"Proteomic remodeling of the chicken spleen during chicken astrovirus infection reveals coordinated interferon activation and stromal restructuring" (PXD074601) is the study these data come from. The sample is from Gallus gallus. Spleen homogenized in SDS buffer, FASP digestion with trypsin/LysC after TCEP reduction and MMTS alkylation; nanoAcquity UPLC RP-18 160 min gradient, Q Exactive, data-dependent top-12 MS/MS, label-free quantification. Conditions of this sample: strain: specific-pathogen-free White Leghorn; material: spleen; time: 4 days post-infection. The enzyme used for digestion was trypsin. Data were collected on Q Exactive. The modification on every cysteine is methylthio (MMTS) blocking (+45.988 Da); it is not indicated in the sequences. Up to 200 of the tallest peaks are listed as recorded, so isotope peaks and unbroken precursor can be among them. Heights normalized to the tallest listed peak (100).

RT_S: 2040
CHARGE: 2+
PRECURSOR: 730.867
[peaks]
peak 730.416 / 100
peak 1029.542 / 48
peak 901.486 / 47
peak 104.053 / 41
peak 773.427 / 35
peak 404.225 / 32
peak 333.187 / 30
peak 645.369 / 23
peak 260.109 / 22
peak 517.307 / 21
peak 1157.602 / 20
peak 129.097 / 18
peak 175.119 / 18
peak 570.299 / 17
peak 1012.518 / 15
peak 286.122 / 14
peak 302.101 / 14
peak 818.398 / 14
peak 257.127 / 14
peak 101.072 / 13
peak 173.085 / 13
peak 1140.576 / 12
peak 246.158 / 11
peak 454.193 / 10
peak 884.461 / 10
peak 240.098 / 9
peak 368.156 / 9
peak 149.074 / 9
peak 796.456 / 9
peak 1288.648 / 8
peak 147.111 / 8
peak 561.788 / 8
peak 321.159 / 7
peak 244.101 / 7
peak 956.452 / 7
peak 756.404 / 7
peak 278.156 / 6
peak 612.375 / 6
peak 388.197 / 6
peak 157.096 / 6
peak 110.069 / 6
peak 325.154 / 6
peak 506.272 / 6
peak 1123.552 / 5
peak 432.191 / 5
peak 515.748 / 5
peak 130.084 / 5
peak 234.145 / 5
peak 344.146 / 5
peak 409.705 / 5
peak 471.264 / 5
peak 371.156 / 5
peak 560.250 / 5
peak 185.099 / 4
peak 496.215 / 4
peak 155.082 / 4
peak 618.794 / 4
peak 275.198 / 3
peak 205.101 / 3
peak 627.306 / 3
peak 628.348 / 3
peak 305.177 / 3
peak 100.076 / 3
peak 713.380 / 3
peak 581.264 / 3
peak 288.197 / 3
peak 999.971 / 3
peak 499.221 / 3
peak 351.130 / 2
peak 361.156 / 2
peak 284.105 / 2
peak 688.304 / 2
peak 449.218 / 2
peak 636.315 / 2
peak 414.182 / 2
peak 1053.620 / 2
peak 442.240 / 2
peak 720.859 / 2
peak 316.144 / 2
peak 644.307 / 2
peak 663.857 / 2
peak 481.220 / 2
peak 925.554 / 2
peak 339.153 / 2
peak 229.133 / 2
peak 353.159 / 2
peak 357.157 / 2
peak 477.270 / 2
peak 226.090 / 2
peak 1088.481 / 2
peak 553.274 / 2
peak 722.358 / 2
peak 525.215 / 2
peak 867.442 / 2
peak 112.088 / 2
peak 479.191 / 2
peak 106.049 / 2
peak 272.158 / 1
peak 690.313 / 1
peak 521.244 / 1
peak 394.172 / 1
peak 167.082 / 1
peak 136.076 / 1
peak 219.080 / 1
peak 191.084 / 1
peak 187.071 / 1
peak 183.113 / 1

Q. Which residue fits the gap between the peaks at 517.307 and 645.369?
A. Gap 128.062: glutamine (Q), residue mass 128.059.

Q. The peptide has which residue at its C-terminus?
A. Arginine, written R.

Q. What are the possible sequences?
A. ATMQQQQQLASAR
Match confidence: almost certain, 99%
Other contenders: none in contention

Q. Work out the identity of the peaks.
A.
175.119 y1
246.158 y2
333.187 y3
404.225 y4
517.307 y5
645.369 y6
773.427 y7
901.486 y8
1029.542 y9
1157.602 y10
1288.648 y11
432.191 b4
560.250 b5
688.304 b6
628.348 y6-NH3
756.404 y7-NH3
884.461 y8-NH3
442.240 y8-H2O++
1012.518 y9-NH3
506.272 y9-H2O++
1140.576 y10-NH3
570.299 y10-H2O++
636.315 y11-NH3++
155.082 b2-H2O
286.122 b3-H2O
414.182 b4-H2O
722.358 p-NH3++
361.156 int(TMQ)
101.072 imm(Q)
104.053 imm(M)
112.088 imm(R-NH3)

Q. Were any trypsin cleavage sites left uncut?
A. Count: 0.

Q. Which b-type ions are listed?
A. b4, b5 and b6.